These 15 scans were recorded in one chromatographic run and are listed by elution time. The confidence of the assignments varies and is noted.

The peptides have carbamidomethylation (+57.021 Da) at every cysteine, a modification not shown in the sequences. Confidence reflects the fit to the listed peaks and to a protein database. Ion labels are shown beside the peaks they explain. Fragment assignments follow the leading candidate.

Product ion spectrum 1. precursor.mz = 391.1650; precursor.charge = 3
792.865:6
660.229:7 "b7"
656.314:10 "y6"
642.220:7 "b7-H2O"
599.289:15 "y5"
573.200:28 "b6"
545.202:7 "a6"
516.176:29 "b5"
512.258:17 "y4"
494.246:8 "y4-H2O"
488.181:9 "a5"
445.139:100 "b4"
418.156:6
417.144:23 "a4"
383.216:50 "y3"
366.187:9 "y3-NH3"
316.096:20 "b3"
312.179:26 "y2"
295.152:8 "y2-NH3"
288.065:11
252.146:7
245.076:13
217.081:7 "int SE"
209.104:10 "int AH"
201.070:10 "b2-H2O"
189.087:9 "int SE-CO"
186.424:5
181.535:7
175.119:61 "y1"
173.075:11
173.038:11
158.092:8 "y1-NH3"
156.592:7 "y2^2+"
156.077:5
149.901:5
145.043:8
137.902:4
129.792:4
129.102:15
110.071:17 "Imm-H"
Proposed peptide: M(+15.99)AD(-18.01)EAGSEAHR [75%]; alternatively M(+15.99)ADE(-18.01)AGSEAHR [5%]; alternatively none of these [20%]

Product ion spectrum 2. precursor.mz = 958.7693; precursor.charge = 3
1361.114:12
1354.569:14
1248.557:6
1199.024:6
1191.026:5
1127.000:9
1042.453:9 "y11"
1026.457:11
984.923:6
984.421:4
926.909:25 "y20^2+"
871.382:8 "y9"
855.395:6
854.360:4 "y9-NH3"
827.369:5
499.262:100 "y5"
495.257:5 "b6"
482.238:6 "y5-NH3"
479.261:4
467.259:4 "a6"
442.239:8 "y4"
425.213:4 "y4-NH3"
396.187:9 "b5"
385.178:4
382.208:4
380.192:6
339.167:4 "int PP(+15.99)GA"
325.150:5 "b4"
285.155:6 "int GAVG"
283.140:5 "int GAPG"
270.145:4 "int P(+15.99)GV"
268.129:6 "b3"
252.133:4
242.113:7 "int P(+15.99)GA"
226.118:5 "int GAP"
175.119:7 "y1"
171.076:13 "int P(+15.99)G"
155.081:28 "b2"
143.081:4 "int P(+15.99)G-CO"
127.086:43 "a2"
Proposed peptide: GPP(+15.99)GAVGSP(+15.99)GVNGAPGEAGRDGNP(+15.99)GSDGPP(+15.99)GR [25%]; alternatively GPP(+15.99)GAVGSP(+15.99)GVNGAP(+15.99)GEAGRDGNPGSDGPP(+15.99)GR [10%]; alternatively none of these [65%]

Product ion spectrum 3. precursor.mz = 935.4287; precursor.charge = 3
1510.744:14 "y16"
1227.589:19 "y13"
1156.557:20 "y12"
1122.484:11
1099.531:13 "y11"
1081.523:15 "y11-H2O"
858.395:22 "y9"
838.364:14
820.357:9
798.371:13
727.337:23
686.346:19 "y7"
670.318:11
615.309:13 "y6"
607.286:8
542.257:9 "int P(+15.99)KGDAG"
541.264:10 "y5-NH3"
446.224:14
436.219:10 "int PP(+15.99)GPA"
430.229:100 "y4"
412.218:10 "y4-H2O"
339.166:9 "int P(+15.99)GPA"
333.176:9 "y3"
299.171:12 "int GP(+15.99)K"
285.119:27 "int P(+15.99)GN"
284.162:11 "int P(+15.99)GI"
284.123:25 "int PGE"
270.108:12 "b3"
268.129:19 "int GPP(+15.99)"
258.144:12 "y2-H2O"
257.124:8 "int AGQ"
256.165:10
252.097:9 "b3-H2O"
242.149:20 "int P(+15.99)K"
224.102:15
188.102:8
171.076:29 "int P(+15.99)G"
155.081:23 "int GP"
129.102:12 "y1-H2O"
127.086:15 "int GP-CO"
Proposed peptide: DGPP(+15.99)GPAGNSGSP(+15.99)GNP(+15.99)GIAGP(+15.99)KGDAGQPGEK [35%]; alternatively none of these [65%]

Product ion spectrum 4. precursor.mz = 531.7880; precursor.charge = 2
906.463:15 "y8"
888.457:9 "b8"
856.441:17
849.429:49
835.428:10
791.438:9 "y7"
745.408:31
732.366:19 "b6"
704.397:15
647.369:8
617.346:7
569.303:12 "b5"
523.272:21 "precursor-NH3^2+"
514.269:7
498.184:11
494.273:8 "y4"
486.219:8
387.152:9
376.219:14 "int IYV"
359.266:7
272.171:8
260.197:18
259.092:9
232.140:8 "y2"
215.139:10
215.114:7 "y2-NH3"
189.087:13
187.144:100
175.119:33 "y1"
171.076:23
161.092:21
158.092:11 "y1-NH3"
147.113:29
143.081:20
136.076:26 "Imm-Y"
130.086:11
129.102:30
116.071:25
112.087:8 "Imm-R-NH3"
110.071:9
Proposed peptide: RS(+27.99)SPIYVGR [80%]; alternatively RSS(+27.99)PIYVGR [10%]
From protein: Protein-glutamine gamma-glutamyltransferase 2 (Tgm2, P21981); Residues: 214-222; Species: Mus musculus

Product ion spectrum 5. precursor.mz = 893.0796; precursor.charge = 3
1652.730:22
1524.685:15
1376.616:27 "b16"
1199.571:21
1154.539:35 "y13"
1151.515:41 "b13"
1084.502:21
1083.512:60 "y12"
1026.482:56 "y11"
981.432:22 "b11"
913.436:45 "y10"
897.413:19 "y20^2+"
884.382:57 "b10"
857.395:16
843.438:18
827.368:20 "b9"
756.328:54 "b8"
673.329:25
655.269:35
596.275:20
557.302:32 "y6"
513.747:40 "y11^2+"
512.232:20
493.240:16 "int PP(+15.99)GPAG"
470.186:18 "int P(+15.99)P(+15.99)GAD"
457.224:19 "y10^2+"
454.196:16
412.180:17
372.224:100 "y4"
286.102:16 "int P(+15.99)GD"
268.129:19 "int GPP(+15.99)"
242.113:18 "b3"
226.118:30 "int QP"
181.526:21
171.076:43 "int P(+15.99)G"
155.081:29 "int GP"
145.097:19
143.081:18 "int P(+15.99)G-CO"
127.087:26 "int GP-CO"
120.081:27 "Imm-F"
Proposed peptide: GAP(+15.99)GDRGEAGPP(+15.99)GPAGFAGP(+15.99)P(+15.99)GADGQPGAK [35%]; alternatively none of these [65%]

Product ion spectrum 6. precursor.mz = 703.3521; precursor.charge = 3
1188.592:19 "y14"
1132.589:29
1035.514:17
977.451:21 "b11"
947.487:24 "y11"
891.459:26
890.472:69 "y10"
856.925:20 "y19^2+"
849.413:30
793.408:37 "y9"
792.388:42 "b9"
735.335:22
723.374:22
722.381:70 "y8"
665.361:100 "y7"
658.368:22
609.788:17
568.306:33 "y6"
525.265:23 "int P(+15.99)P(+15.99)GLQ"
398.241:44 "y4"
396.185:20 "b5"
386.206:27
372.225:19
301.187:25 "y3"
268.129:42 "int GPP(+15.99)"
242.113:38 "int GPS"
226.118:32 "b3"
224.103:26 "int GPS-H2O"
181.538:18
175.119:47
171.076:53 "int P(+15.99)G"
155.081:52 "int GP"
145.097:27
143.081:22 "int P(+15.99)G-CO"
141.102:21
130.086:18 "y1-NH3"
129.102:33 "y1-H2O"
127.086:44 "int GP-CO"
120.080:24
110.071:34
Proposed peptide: AGPP(+15.99)GP(+15.99)P(+15.99)GLQGPSGPAGPP(+15.99)GPPGK [60%]; alternatively AGP(+15.99)PGP(+15.99)P(+15.99)GLQGPSGPAGPP(+15.99)GPPGK [5%]; alternatively none of these [35%]

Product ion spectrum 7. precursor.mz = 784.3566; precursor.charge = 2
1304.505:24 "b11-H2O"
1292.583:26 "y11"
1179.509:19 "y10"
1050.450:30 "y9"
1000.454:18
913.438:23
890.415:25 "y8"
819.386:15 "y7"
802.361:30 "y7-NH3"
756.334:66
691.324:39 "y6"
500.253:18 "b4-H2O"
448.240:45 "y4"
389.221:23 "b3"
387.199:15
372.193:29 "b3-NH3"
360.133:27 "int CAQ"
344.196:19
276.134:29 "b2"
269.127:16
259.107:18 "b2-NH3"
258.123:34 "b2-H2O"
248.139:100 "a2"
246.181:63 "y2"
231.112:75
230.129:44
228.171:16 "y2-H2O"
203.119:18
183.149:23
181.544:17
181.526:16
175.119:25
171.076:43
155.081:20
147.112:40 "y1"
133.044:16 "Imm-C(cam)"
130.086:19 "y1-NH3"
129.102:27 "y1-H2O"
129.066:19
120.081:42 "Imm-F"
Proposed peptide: QFLECAQNQ(+0.98)SDVK [55%]; alternatively QFLECAQN(+0.98)QSDVK [45%]

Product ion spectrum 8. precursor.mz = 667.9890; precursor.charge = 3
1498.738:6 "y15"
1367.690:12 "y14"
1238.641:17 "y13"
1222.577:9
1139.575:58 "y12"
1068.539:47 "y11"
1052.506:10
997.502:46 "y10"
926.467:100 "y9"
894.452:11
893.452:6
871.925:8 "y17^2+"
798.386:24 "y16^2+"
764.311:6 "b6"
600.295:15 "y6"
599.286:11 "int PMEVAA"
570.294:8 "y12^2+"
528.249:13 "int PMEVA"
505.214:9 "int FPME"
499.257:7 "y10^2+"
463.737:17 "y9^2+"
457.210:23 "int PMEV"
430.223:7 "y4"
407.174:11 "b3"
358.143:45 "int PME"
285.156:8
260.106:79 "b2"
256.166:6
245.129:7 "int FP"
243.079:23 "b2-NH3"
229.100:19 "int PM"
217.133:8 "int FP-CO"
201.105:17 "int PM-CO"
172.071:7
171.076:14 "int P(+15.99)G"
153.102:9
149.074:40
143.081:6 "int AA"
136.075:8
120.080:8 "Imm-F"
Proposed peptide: MQFPMEVAAAP(+15.99)GRP(+15.99)GP(+15.99)P(+15.99)GK [70%]; alternatively none of these [30%]

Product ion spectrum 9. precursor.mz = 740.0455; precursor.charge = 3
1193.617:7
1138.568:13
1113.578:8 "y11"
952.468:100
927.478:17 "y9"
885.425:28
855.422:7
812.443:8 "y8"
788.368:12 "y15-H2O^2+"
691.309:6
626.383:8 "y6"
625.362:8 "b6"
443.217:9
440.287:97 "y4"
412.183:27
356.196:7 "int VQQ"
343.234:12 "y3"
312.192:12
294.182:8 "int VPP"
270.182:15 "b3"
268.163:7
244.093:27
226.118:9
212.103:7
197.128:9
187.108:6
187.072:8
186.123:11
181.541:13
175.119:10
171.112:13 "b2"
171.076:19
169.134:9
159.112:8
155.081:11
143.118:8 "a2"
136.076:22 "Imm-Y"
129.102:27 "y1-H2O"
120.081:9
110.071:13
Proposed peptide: VAVVQQSTYESVDN(+0.98)ASVPPVK [85%]; alternatively none of these [15%]
Molecular formula: C97H156N24O35; Calculated monoisotopic mass: 2217.1165 Da; From protein: Collagen alpha-3(VI) chain (Col6a3, E9PWQ3); Residues: 2661-2681; Species: Mus musculus

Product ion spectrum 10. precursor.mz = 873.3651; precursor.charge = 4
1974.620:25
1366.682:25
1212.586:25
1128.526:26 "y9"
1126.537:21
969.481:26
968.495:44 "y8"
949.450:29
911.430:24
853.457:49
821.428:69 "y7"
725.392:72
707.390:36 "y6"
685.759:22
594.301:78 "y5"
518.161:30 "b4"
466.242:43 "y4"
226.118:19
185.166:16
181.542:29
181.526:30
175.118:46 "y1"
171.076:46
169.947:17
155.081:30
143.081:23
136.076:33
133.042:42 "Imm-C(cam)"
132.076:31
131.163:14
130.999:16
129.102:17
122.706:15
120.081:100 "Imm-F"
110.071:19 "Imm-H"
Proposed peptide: NCQDIDECVTGIHNCSIN(+0.98)ETCFNIQGSFR at M+1 [40%]; alternatively NCQDIDECVTGIHN(+0.98)CSINETCFNIQGSFR at M+1 [35%]; alternatively NCQDIDECVTGIHNCSINETCFNIQGSFR at M+2 [5%]; alternatively N(+0.98)CQDIDECVTGIHNCSINETCFNIQGSFR at M+1 [5%]
From protein: Fibulin-1 (Fbln1, Q08879); Residues: 524-552; Species: Mus musculus

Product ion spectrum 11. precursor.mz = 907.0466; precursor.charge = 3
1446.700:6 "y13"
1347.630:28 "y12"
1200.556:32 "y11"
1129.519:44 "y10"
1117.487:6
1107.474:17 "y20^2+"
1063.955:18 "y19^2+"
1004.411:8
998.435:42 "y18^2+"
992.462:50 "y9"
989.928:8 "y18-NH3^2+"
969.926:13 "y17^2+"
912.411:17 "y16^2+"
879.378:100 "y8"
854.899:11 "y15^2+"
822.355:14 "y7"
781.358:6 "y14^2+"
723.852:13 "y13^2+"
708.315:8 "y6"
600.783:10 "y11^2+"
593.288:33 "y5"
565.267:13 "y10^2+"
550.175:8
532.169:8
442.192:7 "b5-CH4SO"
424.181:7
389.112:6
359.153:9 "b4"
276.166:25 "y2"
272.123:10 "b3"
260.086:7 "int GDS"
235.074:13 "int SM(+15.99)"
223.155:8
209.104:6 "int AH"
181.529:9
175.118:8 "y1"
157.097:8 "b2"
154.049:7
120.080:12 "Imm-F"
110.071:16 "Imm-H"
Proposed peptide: VGDSM(+15.99)SMGN(+0.98)DFDVFAHIGNDTSETR [98%]
Molecular formula: C111H167N31O45S2; Calculated monoisotopic mass: 2718.1174 Da; From protein: Protein-glutamine gamma-glutamyltransferase 2 (Tgm2, P21981); Residues: 479-503; Species: Mus musculus

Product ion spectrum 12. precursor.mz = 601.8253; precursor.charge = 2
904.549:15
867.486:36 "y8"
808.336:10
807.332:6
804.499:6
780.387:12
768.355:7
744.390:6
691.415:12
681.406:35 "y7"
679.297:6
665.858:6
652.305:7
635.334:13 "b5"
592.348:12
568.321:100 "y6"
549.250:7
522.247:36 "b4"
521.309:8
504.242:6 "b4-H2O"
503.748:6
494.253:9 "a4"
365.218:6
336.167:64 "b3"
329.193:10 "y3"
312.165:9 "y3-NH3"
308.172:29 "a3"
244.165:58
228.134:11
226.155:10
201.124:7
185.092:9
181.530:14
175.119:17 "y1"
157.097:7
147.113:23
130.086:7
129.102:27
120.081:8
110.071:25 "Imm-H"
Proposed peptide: (+27.99)-LGHWLPAAPGR [85%]; alternatively none of these [15%]
Molecular formula: C56H83N17O13; Calculated monoisotopic mass: 1201.6356 Da; From protein: EMILIN-1 (Emilin1, Q99K41); Residues: 436-446; Species: Mus musculus

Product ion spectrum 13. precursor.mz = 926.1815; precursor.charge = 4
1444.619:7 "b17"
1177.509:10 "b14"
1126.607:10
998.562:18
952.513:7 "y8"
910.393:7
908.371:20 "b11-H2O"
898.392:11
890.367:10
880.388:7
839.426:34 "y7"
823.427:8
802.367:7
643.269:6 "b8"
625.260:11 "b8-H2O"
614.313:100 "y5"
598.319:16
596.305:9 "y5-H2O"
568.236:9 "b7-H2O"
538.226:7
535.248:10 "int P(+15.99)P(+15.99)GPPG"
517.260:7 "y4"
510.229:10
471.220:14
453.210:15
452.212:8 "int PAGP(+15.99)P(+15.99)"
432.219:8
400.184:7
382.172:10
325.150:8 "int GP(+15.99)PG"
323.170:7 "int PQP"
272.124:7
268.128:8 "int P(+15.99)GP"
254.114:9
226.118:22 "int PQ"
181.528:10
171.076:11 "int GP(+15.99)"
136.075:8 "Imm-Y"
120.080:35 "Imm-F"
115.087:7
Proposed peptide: TGDSGPAGP(+15.99)P(+15.99)GPPGP(+15.99)PGPPGPPSGGYDFSFLPQPP(+15.99)QEK [10%]; alternatively TGDSGPAGPP(+15.99)GP(+15.99)PGP(+15.99)PGPPGPPSGGYDFSFLPQPP(+15.99)QEK [5%]; alternatively TGDSGPAGP(+15.99)PGPP(+15.99)GP(+15.99)PGPPGPPSGGYDFSFLPQPP(+15.99)QEK [5%]; alternatively TGDSGPAGP(+15.99)PGP(+15.99)PGPP(+15.99)GPPGPPSGGYDFSFLPQPP(+15.99)QEK [5%]; alternatively none of these [75%]

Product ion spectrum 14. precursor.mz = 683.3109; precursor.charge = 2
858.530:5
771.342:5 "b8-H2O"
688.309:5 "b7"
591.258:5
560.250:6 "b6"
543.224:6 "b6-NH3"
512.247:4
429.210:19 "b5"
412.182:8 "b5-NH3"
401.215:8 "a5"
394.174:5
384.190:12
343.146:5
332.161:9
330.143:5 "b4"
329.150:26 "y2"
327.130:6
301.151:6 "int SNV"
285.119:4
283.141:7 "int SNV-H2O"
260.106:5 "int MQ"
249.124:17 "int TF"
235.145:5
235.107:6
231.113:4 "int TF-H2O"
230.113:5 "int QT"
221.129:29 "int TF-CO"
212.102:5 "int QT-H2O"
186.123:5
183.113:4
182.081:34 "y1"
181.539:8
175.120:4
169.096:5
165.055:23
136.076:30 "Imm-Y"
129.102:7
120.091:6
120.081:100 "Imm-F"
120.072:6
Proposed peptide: AGSNVMQTFTFY [99%]
Molecular formula: C62H88N14O19S; Calculated monoisotopic mass: 1364.6071 Da

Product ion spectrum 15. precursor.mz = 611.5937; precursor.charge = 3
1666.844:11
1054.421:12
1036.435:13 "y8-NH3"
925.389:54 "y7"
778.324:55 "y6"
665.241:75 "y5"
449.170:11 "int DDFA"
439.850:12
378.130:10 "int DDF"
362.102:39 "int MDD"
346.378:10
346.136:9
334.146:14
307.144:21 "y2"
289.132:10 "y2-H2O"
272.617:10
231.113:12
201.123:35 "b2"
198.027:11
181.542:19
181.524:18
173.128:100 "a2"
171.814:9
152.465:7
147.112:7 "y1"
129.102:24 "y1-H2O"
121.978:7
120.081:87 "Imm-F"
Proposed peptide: TVMDDFAQFLDT(-18.01)CCK [20%]; alternatively TVMDDFAQFLD(-18.01)TCCK [20%]; alternatively none of these [60%]

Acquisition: Organism: Mus musculus. The study asks how loss of the microfibril protein MFAP-2 affects the extracellular matrix in fibrotic mouse liver. Livers from Mfap2 knockout mice and wild-type littermates, both given carbon tetrachloride (CCl4) for 8 weeks, were decellularized, and the insoluble matrisome of the scaffolds was compared by label-free proteomics. Liver decellularized with NaCl then SDS and acetone wash; reduced, alkylated, PNGase F deglycosylated, digested with Lys-C and trypsin, C18 desalted; nanoLC on C18 column, Orbitrap Eclipse with FAIMS, label-free DDA with HCD. The sample: material: liver extracellular matrix scaffold; genotype: wild type (Mfap2+/+ littermate); treatment: carbon tetrachloride (CCl4) injection; time: 8 weeks of CCl4; extract: decellularized insoluble matrix, in-solution digest. Digested with trypsin. Fragment ions were generated by HCD.